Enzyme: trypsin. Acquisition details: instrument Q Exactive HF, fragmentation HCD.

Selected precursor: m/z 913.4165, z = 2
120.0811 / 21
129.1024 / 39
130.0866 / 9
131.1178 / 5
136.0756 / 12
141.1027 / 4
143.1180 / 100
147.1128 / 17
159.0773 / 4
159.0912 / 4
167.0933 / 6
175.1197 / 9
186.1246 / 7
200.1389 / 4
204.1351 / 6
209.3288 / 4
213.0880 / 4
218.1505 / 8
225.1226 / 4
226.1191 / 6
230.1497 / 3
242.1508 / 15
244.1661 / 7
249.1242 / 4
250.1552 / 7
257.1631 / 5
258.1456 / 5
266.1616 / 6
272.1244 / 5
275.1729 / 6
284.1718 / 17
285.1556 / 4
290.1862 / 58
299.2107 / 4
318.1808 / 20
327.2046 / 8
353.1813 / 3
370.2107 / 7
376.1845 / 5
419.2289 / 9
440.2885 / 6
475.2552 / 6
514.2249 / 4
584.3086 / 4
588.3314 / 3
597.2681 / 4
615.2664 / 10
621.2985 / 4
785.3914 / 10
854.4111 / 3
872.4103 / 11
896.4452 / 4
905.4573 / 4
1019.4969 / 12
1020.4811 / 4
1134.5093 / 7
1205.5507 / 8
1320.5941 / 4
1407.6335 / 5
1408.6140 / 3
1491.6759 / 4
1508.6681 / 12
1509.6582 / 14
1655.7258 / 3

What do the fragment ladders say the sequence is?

The precursor sits at m/z 913.4165 with charge 2+, so the neutral mass is 1824.818 Da.

Starting from water plus a proton (19.018), the y series reads from the C-terminus:
y1 147.1128: +128.0950 = K
y2 284.1718: +137.0590 = H
y4 514.2249: +230.0531 = a gap consistent with D + D
y5 615.2664: +101.0415 = T
y7 785.3914: +170.1250 = possibly A + V, or G + L/I (order not shown)
y8 872.4103: +87.0189 = S
y9 1019.4969: +147.0866 = F
y10 1134.5093: +115.0124 = D
y11 1205.5507: +71.0414 = A
y12 1320.5941: +115.0434 = D
y14 1508.6681: +188.0740 = possibly G + M, or S + T (order not shown)
y15 1655.7258: +147.0577 = F
Between the last y ion and the whole peptide (MH+): 170.10 = L/I with the terminal +57.02

Series: b; read from: N-terminus; start: a proton (1.007):
b 318.1808: +317.1735 = a gap of unknown composition
b 419.2289: +101.0481 = T
b 621.2985: +202.0696 = possibly A + M, or D + S (order not shown)

Between the cleavages of b 419.2289 and y 1320.5941, by the precursor mass: 87.01 = S

So far the sequence reads (+57.02)-LFTSDADFS[170.1250]T[230.0531]HK, with masses in place of the unread parts. Mass does not tell L from I, so L stands for either.

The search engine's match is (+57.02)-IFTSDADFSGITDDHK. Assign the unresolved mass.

GI accounts for the 170.1250 gap (calc. 170.106).
DD accounts for the 230.0531 gap (calc. 230.054).
Whole peptide: calculated 1824.817 Da, measured 1824.818.

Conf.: 90%
Peak labels:
imm F	120.0811
y1-H2O	129.1024
y1-NH3	130.0866
a1	143.1180
y1	147.1128
internal FT	249.1242
internal SGI	258.1456
y2-H2O	266.1616
y2	284.1718
a2	290.1862
b2	318.1808
b3	419.2289
y4	514.2249
y5-H2O	597.2681
y5	615.2664
b5	621.2985
y7	785.3914
y8-H2O	854.4111
y8	872.4103
y9	1019.4969
y10	1134.5093
y11	1205.5507
y12	1320.5941
y14	1508.6681
y15	1655.7258